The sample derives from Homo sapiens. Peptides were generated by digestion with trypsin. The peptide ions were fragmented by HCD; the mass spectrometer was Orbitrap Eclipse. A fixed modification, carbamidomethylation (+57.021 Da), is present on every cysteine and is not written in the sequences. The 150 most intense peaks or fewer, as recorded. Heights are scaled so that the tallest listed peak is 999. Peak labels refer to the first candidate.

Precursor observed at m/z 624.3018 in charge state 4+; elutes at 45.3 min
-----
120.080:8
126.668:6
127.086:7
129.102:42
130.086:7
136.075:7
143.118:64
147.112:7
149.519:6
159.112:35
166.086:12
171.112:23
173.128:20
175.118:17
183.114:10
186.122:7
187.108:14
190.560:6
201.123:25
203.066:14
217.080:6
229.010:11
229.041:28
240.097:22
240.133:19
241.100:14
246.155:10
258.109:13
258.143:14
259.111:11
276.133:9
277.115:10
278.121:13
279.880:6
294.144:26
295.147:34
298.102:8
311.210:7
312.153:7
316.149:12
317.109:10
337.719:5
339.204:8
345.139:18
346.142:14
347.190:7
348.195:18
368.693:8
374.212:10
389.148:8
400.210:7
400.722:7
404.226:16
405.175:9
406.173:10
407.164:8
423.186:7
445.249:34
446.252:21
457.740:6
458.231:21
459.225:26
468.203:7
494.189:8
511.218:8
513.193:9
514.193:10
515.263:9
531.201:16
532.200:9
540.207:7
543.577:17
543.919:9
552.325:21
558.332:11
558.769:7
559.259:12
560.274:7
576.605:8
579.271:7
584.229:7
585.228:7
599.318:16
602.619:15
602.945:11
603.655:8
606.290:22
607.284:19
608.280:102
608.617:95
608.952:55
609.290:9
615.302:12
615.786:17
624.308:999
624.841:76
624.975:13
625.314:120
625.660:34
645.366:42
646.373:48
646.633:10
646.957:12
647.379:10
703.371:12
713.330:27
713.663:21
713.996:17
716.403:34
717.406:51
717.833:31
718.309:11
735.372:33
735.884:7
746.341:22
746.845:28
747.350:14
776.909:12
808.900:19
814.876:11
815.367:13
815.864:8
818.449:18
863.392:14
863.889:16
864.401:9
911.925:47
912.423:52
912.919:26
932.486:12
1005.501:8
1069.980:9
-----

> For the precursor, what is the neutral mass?
From (m/z − 1.00728) × 4 we get 2493.178 Da.

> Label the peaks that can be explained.
y1 = 175.118 | y5 = 599.318 | y6++ = 368.693 | y13++ = 717.833 | y14++ = 746.341 | y15++ = 814.876 | y15+++ = 543.577 | y16++ = 863.392 | y17++ = 911.925 | y17+++ = 608.280 | y18+++ = 646.633 | y20+++ = 713.330 | b2 = 171.112 | b3 = 258.143 | y9-H2O = 1005.501 | b3-H2O = 240.133 | b4-H2O = 339.204 | a2 = 143.118 | int. SID = 316.149 | y17+++ 13C = 608.617 | y17+++ 13C2 = 608.952 | y17+++ 13C3 = 609.290 | y20+++ 13C = 713.663 | y20+++ 13C2 = 713.996 | y14++ 13C = 746.845 | y14++ 13C2 = 747.350 | y16++ 13C = 863.889 | y17++ 13C = 912.423 | y17++ 13C2 = 912.919

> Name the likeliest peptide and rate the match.
GLSVSIDPPHGPPGCGTEHSHTVR
Match confidence: almost certain
Not ruled out: nothing close

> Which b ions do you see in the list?
b2 and b3.

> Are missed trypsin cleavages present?
None present.